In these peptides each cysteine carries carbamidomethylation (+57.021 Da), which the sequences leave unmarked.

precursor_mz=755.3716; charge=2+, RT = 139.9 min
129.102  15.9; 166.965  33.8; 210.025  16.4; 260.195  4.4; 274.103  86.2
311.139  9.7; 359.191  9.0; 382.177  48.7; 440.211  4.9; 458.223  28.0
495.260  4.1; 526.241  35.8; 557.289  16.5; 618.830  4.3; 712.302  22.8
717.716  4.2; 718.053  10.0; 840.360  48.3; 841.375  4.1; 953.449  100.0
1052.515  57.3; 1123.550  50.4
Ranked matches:
1) TGDIAVIQADGYMR (firm)
Mods: none; Formula: C64H104N18O22S; Calculated monoisotopic mass: 1508.7293 Da; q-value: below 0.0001; From protein: Long-chain-fatty-acid--CoA ligase (fadD-I, Q88EB7); Protein positions: 437-450; Taxon: Pseudomonas putida; Precursor neutral mass: 1508.729 Da
Fragment assignments:
ion	m/z
b3	274.103
b5-H2O	440.211
b5	458.223
y4	526.241
b6	557.289
y11(2+)	618.830
y6	712.302
y7	840.360
y8	953.449
y9	1052.515
y10	1123.550

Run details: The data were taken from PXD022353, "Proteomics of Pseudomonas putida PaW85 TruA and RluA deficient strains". Species sampled: Pseudomonas putida KT2440. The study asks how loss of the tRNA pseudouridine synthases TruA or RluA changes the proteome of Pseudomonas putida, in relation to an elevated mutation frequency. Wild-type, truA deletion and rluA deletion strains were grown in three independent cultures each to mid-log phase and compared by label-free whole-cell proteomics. The sample: strain: PaW85 (KT2440 isogenic); material: whole cells; genotype: truA deletion; medium: M9 glucose + casamino acids; time: mid-log phase. Digestion was done with trypsin. Analysis was carried out on LTQ Orbitrap XL.